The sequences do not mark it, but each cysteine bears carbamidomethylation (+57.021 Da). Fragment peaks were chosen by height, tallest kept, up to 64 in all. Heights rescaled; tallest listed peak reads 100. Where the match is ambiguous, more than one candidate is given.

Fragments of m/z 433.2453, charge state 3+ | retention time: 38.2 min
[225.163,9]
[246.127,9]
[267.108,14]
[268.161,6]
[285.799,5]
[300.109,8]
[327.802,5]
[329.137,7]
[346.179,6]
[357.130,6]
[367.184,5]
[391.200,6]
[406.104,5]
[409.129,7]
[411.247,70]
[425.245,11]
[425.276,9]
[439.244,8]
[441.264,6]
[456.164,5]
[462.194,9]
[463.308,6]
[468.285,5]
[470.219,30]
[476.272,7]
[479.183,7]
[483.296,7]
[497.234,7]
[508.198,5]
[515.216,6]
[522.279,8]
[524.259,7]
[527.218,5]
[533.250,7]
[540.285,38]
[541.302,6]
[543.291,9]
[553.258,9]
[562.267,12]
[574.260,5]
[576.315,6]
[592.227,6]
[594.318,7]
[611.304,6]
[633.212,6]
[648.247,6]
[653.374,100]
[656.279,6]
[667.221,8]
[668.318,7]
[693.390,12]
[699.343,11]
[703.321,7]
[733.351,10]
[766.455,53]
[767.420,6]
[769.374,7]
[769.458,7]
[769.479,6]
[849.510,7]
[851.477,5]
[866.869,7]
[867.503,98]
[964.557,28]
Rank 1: SVFPTILEHVR - very high
Modifications: none; Precursor mass error: -3.8 ppm; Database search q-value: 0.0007; Organism: Caulobacter vibrioides; Order taken from the database: S1-F3, H9-R11
Matched peaks: y5 at 653.37, y7 at 867.50, y3 at 411.25, y6 at 766.46, y4 at 540.29, y8 at 964.56, internal-EH at 267.11, y7-H2O²⁺ at 425.25, internal-PTIL at 425.28, y4-H2O at 522.28, internal-FPT at 346.18

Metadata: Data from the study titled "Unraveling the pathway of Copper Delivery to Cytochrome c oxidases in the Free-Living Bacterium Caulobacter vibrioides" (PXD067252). The sample analysed here came from Caulobacter vibrioides NA1000. The sample: strain: NA1000; material: whole cells. The proteins underwent trypsin digestion. What were the spectra measured on? timsTOF Pro.